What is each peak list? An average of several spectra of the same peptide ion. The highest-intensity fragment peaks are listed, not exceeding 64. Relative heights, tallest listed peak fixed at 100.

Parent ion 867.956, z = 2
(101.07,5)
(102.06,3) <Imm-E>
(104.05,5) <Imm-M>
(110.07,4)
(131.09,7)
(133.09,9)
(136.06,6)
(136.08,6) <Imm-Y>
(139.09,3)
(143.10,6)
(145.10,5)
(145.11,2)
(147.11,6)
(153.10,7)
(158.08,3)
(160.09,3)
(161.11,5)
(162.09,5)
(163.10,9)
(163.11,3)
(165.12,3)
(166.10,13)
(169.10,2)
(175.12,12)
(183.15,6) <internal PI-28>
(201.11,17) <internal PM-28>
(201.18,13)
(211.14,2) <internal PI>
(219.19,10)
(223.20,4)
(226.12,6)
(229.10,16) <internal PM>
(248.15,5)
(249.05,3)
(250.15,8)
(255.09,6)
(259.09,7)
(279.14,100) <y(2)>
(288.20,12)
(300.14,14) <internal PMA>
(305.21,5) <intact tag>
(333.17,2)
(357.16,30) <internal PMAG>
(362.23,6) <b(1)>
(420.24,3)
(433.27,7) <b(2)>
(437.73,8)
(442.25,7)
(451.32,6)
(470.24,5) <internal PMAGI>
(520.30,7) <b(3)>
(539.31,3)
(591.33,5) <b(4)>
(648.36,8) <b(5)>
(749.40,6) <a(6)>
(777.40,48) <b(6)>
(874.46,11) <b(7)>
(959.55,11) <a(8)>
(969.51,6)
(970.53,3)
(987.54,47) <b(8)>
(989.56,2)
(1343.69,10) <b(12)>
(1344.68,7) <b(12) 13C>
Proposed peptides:
1. (+304.21)-GASAGEPIPMAGIPY (near certain)
Modifications: an iTRAQ 8-plex tag on the N-terminus | Monoisotopic mass: 1733.8965 Da | Explained intensity: 62% | Backbone bonds with an ion: 10 of 14 | Protein match: DNA mismatch repair protein MutS (mutS, P23909) | Taxon: Escherichia coli | Residues whose order the peaks leave open: P9-G12, P14-Y15

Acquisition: The sample was taken from Escherichia coli. Fragmentation was done with HCD.